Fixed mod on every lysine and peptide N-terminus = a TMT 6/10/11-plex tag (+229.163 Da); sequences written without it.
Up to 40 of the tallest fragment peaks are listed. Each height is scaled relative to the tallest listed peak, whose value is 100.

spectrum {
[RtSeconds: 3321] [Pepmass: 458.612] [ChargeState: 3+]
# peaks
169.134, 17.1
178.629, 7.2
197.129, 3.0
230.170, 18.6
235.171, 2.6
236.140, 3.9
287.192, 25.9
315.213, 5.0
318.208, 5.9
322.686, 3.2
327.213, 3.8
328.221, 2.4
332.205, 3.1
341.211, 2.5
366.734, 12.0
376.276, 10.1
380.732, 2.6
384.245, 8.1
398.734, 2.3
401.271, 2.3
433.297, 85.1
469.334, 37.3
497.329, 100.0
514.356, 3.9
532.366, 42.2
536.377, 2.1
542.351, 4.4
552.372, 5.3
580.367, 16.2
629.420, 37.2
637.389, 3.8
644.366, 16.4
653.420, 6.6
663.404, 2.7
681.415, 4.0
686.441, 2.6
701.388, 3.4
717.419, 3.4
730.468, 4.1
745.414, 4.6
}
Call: GPLM(+15.99)TPVGK
Conf.: near certain
Runners-up: none
Modified residues: oxidation on M4; Calculated mass: 1372.8154 Da; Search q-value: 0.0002; From protein: Probable isocitrate dehydrogenase [NAD] subunit alpha, mitochondrial (Idh3a, Q9VWH4); Organism: Drosophila melanogaster
Fragment assignments: [(497.33, "b3"), (433.30, "y2"), (532.37, "y3"), (469.33, "a3"), (629.42, "y4"), (287.19, "b1"), (230.17, "cleaved tag"), (169.13, "int PV-CO"), (644.37, "b4"), (580.37, "b4-CH4SO"), (376.28, "y1"), (384.25, "b2"), (315.21, "y4++"), (745.41, "b5"), (730.47, "y5"), (681.42, "b5-CH4SO"), (514.36, "y3-H2O"), (717.42, "a5"), (197.13, "int PV")]

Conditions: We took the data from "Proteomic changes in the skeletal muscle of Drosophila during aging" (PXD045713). The sample originates from Drosophila melanogaster. Experimental condition: run type: fraction series; strain: w1118; material: thorax (skeletal muscle), male; mixed conditions: age 1 week and 8 weeks; fraction: 9. Cleaved with trypsin. Setup: Orbitrap Fusion, HCD.